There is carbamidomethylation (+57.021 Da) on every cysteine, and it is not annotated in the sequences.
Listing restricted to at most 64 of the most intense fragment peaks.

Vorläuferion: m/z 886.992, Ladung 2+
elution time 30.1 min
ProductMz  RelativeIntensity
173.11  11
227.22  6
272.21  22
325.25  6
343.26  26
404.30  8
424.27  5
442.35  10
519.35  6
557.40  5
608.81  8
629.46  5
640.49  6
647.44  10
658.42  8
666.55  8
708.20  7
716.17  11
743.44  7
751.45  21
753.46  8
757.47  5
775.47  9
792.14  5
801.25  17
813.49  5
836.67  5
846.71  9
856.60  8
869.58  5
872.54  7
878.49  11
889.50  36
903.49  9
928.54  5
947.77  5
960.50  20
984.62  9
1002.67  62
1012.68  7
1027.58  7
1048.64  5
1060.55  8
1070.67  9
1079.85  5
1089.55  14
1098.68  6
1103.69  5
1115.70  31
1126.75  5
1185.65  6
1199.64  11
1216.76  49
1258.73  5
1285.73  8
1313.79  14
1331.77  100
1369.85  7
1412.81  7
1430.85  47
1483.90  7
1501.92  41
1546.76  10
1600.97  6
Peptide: TAVAVDTIINQKN[+0.9840]SGIK [0.98]
Formula: C76H133N21O27 | Calculated monoisotopic mass: 1771.9680 Da | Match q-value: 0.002 | Neutral mass: 1771.969 Da | Order not fixed by the main ion series: S14-K17
Peak labels: {"y12+": 1331.77, "y9+": 1002.67, "y11+": 1216.76, "y13+": 1430.85, "y14+": 1501.92, "y8+": 889.50, "y10+": 1115.70, "b4+": 343.26, "b3+": 272.21, "y14++": 751.45, "y15++": 801.25, "y12-H2O+": 1313.79, "y13++": 716.17, "b2+": 173.11, "y11-NH3+": 1199.64, "b5+": 442.35, "y6+": 647.44, "y9-H2O+": 984.62, "y7+": 775.47, "y4+": 404.30, "y12++": 666.55, "a9+": 856.60, "b8-H2O+": 753.46, "b7+": 658.42, "y11++": 608.81, "b13+": 1369.85, "y8-NH3+": 872.54, "y13-H2O+": 1412.81, "y14-H2O+": 1483.90, "a8+": 743.44, "y5+": 519.35, "y15+": 1600.97, "b7-H2O+": 640.49, "b4-H2O+": 325.25, "b5-H2O+": 424.27, "b11+": 1126.75, "y15-H2O++": 792.14, "b6+": 557.40, "y6-H2O+": 629.46, "y16++": 836.67}

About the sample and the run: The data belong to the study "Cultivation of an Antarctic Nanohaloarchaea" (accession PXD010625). Sample details: run type: fraction series; organism: Candidatus Nanohaloarchaeum antarcticus with Halorubrum lacusprofundi (enrichment co-culture); material: cells (whole cell protein extract); extract: SDS-PAGE gel slice, in-gel trypsin digest; fraction: gel slice 52-95 kDa. Proteins were proteolysed with trypsin. These spectra were measured on Orbitrap Fusion Lumos. Fragment m/z values are accurate only to about 0.5.